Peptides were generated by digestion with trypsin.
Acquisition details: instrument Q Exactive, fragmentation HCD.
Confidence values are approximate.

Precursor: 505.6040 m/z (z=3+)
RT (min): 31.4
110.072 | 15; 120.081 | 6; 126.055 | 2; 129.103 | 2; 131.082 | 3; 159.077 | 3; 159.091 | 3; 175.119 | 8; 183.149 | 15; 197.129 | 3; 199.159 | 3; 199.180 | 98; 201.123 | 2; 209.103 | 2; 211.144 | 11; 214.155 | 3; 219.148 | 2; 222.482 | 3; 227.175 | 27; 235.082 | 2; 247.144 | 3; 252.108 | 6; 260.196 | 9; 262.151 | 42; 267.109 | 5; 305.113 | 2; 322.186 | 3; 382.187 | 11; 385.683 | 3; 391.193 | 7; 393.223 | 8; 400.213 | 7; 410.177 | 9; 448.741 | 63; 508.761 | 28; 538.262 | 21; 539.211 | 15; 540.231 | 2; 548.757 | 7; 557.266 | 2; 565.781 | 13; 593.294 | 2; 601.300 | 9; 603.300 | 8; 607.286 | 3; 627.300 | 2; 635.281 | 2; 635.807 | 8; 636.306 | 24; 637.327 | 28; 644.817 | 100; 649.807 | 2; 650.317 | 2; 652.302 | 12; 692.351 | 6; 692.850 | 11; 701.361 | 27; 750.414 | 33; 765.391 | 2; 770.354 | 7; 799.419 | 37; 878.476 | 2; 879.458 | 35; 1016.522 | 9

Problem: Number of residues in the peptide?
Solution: It contains 13 residues.

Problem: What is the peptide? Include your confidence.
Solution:
- LLSANHEIVFESR (99%)

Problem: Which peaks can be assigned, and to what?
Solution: imm H 110.072, imm F 120.081, int. SA-28 131.082, int. SA 159.077, y1 175.119, a2 199.180, int. LS 201.123, int. VF-28 219.148, b2 227.175, int. VF 247.144, int. NH 252.108, y2 262.151, int. HE 267.109, y3 391.193, int. SANH 410.177, y8^2 508.761, y4 538.262, y9-17^2 557.266, y9^2 565.781, y10^2 601.300, y11-18^2 635.807, y11-17^2 636.306, y5 637.327, y11^2 644.817, y12-18^2 692.351, y12-17^2 692.850, y12^2 701.361, y6 750.414, b7 765.391, b8 878.476, y7 879.458, y8 1016.522

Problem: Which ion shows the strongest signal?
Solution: At m/z 644.817 the ion is y11^2, which denotes the last 11 residues (SANHEIVFESR), charge 2+.

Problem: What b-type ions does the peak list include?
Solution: b2, b7 and b8.

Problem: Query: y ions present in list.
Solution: y1, y2, y3, y4, y5, y6, y7, y8, y9, y10, y11 and y12.